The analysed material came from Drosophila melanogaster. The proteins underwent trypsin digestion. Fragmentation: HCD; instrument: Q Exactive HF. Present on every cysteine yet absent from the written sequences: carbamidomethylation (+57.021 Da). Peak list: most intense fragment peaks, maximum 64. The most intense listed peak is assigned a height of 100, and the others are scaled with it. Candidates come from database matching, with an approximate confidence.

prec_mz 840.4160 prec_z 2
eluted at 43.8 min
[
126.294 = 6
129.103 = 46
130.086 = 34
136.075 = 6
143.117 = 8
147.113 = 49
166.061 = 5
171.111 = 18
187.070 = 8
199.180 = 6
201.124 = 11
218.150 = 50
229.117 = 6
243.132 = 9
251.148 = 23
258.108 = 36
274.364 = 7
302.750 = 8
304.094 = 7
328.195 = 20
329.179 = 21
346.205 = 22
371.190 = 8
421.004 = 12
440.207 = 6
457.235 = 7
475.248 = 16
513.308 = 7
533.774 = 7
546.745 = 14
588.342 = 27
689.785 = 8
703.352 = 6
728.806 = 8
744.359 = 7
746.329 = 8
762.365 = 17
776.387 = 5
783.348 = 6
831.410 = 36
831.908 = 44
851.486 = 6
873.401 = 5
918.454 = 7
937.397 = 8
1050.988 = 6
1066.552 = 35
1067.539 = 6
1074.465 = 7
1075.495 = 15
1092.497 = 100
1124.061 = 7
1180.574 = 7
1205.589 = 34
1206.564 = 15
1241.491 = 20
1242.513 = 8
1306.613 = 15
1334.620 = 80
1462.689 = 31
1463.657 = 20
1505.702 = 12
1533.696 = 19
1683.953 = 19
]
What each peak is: y1 +K 147.113, y2 +A 218.150, y3 +Q 346.205, y4 +E 475.248, y5 +L 588.342, y6 +D 703.352, y8 +NT 918.454, b6 762.365, b9 +NTD 1092.497, b9++ 546.745, b10 +L 1205.589, b11 +E 1334.620, b12 +Q 1462.689, b13 +A 1533.696, y1-H2O 129.103, y1-NH3 130.086, y2-NH3 201.124, y3-NH3 329.179, y4-H2O 457.235, b6-H2O 744.359, b9-H2O 1074.465, prec-H2O++ 831.410, prec-NH3++ 831.908, internal-EV 229.117, internal-LE 243.132, internal-EQ 258.108, internal-LEQ 371.190
Best candidate: ETFREVNTDLEQAK (99%)
Modifications: none
Calculated monoisotopic mass: 1678.8162 Da
Explained intensity: 65%
Bonds covered: 7 of 13
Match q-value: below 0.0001
Source protein: Proline dehydrogenase 1, mitochondrial (slgA, Q04499)
Residues: 486-499
Species: Drosophila melanogaster